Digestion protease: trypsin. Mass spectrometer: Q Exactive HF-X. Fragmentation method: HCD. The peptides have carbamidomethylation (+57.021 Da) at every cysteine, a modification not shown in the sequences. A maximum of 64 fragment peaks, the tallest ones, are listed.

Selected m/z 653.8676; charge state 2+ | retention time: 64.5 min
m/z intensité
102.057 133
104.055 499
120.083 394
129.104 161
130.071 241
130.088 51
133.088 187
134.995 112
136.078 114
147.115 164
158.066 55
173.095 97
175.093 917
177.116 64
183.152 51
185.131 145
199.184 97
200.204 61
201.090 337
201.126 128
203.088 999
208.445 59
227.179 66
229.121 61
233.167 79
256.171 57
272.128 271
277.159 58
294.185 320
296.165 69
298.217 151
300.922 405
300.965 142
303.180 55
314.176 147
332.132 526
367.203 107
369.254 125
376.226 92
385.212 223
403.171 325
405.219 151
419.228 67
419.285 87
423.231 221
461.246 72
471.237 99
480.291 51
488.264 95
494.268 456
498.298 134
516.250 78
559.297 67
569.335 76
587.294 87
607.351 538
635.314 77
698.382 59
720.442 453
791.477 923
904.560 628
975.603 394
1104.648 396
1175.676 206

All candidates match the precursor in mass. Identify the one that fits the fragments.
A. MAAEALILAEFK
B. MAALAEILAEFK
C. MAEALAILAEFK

Choice C, MAEALAILAEFK. Number of matched b and y ions: 12 for A, 10 for B and 15 for C.

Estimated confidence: 0.99
Annotation: 102.057: immonium E, 104.055: immonium M, 120.083: immonium F, 129.104: y1-H2O, 130.088: y1-NH3, 147.115: y1, 173.095: int. AE-CO, 175.093: a2, 185.131: int. AL, 199.184: int. IL-CO, 201.090: int. AE, 203.088: b2, 227.179: int. IL, 256.171: int. ALA, 272.128: int. AEA, 277.159: y2-NH3, 294.185: y2, 296.165: int. EAL-H2O, 298.217: int. LAI, 314.176: int. EAL, 332.132: b3, 369.254: int. ALAI, 385.212: int. AEAL, 403.171: b4, 405.219: y3-H2O, 423.231: y3, 461.246: int. LAEF, 494.268: y4, 559.297: a6, 587.294: b6, 607.351: y5, 720.442: y6, 791.477: y7, 904.560: y8, 975.603: y9, 1104.648: y10, 1175.676: y11